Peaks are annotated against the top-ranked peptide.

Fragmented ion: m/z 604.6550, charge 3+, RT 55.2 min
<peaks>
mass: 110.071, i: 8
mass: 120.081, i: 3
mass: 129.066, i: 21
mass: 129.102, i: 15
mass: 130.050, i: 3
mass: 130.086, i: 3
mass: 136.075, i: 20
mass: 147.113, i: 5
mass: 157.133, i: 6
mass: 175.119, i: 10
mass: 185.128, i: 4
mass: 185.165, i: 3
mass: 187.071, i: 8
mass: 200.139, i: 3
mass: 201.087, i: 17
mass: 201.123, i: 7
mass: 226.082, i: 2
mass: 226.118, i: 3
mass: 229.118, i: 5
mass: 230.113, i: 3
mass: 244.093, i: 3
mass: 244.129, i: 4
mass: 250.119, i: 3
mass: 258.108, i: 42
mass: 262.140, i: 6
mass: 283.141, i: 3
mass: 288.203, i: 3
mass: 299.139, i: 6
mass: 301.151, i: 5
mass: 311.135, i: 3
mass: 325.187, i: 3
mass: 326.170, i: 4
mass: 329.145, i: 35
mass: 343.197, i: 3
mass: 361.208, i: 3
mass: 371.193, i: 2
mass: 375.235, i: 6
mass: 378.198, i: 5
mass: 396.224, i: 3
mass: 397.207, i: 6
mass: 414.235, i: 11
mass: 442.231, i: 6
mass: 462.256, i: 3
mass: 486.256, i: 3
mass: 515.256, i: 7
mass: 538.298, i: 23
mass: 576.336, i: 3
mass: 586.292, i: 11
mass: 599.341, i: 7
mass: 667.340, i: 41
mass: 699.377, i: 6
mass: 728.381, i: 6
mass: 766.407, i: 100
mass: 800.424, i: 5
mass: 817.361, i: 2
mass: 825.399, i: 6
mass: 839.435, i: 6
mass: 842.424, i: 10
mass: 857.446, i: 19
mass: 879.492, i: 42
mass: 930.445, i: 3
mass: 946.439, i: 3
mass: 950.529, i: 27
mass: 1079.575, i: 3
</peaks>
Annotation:
110.07	Imm-H
129.10	y1-H2O
130.09	y1-NH3
147.11	y1
378.20	y4
486.26	b4
515.26	y5
586.29	y6
599.34	b5
699.38	y7
728.38	b6
800.42	y8
825.40	b7-NH3
839.44	y9-H2O
842.42	b7
857.45	y9
Peptide call: KEDLIENIGTIAHSGSK
P(correct): 0.98
Elemental formula: C77H130N22O28 | Monoisotopic mass: 1810.9425 Da | Mass error: +0.4 ppm | Backbone bonds with an ion: 11 of 16 | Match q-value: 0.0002 | Measured neutral mass: 1810.943 Da | Specificity: one end was not made by the enzyme

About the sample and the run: Digested with trypsin. MS2 spectra: HCD, acquired on Orbitrap Exploris 480.